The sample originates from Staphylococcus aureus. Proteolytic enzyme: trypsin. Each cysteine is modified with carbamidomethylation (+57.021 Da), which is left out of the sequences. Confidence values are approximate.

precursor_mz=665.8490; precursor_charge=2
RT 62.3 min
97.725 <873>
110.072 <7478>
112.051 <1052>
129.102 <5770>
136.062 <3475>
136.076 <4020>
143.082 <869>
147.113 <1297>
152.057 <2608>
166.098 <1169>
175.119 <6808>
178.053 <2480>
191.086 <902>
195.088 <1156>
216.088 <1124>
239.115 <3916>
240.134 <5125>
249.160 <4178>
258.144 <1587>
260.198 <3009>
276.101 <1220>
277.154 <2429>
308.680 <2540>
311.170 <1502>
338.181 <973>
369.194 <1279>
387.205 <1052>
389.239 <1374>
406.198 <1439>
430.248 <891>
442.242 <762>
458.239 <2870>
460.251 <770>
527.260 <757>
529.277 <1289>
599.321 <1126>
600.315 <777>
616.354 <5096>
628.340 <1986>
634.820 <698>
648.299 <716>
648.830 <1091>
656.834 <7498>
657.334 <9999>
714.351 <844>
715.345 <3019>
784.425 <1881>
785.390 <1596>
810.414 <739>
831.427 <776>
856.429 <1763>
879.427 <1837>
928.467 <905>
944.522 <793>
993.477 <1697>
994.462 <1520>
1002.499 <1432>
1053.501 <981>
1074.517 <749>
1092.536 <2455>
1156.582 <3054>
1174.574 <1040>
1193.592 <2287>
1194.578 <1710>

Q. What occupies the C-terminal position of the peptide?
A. Arginine, symbol R.

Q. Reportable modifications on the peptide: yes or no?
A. Yes, it has cyclisation to pyroglutamate on the N-terminus.

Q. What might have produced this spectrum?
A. [Gln->pyro-Glu]-QKFAAADGRVER
Confidence: 99%

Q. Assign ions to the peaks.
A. y1+ at 175.119, y5+ at 616.354, b2+ at 240.134, b3+ at 387.205, b4+ at 458.239, b5+ at 529.277, b6+ at 600.315, b7+ at 715.345, b9+ at 928.467, b11+ at 1156.582, y5-NH3+ at 599.321, y6-NH3+ at 714.351, y7-NH3+ at 785.390, y8-NH3+ at 856.429, y10-NH3+ at 1074.517, b3-H2O+ at 369.194, a4+ at 430.248, prec-H2O++ at 656.834, prec-NH3++ at 657.334, GRVE internal at 442.242

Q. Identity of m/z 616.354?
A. m/z 616.354 corresponds to y5+, i.e. the last 5 residues (GRVER), charge 1+.

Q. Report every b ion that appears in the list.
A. b2, b3, b4, b5, b6, b7, b9 and b11.